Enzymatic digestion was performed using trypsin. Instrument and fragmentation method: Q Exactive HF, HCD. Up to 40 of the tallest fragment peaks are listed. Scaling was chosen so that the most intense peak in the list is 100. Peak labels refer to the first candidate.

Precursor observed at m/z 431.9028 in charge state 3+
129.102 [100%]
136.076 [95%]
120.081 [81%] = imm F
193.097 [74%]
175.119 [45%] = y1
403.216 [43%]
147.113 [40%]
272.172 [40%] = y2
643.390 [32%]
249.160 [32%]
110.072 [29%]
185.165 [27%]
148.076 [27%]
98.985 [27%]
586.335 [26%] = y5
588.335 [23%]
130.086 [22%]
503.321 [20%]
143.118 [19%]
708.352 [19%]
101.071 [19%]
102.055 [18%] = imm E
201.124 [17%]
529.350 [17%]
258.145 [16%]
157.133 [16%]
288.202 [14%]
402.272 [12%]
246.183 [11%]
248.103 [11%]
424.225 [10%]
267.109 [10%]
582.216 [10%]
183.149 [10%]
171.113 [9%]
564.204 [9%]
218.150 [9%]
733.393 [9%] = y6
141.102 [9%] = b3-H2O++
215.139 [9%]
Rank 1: KVADFFGKEPR
Confidence in the match: 0.90
Competing matches: none
Mods: none
Error: -0.9 ppm
Share of listed intensity explained: 21%
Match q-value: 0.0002